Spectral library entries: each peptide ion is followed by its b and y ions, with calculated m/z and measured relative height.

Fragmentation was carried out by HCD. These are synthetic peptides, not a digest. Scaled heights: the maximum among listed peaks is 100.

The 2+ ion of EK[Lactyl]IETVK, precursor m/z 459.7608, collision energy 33
147.113 84 y1
246.181 47 y2
330.166 22 b2
347.229 58 y3
395.239 8 y6^2
443.250 6 b3
476.271 66 y4
589.356 100 y5
789.472 8 y6

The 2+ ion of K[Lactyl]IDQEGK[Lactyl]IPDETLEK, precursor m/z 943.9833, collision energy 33
147.113 7 y1
276.155 7 y2
314.207 17 b2
389.239 7 y3
429.234 15 b3
490.287 13 y4
557.293 6 b4
619.330 13 y5
686.336 3 b5
734.357 4 y6
831.409 100 y7
943.473 24 b7
944.494 75 y8
1201.631 16 y10
1330.674 4 y11
1573.759 11 y13

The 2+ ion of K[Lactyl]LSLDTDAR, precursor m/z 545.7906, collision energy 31
175.119 29 y1
246.156 44 y2
289.132 1 y5^2
314.207 21 b2
361.183 3 y3
389.190 2 y7^2
401.239 16 b3
462.231 14 y4
577.258 11 y5
629.350 7 b5
690.342 18 y6
777.374 100 y7
890.458 16 y8

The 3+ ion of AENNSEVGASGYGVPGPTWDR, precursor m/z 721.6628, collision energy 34
175.119 35 y1
201.087 4 b2
290.146 3 y2
315.130 2 b3
337.666 8 y5^2
414.704 26 y7^2
429.173 3 b4
476.225 4 y3
577.273 2 y4
674.326 11 y5
731.347 21 y6
828.400 100 y7
927.468 4 y8
984.490 8 y9

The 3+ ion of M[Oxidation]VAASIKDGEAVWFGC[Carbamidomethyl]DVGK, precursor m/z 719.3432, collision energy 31
147.113 37 y1
152.105 4 y3^2
204.134 100 y2
303.203 56 y3
318.148 9 b3
389.185 2 b4
391.679 3 y7^2
418.230 44 y4
484.718 6 y8^2
635.282 33 y6
717.396 2 b7
840.906 4 y15^2
919.941 9 y17^2
1324.599 2 y12

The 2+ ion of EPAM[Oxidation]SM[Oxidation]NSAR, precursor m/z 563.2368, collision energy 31
175.119 31 y1
227.103 13 b2
246.156 30 y2
297.637 7 y5^2
333.188 35 y3
414.671 13 y7^2
447.231 68 y4
450.189 28 y8^2
498.716 27 y9^2
594.266 28 y5
681.298 100 y6
828.334 16 y7
899.371 19 y8

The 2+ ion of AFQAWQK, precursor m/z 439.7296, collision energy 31
147.113 37 y1
219.113 46 b2
275.171 30 y2
330.677 2 y5^2
347.171 16 b3
404.211 65 y6^2
418.208 9 b4
461.251 33 y3
532.288 100 y4
604.288 3 b5
660.346 61 y5
732.346 6 b6
807.415 10 y6

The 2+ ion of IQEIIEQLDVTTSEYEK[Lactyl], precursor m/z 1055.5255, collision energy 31
242.150 54 b2
348.177 5 y2
371.193 100 b3
484.277 49 b4
511.240 5 y3
597.361 5 b5
640.282 1 y4
726.403 15 b6
727.314 15 y5
828.362 12 y6
854.462 5 b7
929.410 31 y7
967.546 6 b8
1028.478 8 y8
1082.573 1 b9
1143.505 21 y9
1256.589 22 y10
1384.648 10 y11
1513.690 28 y12
1626.775 16 y13
1739.859 9 y14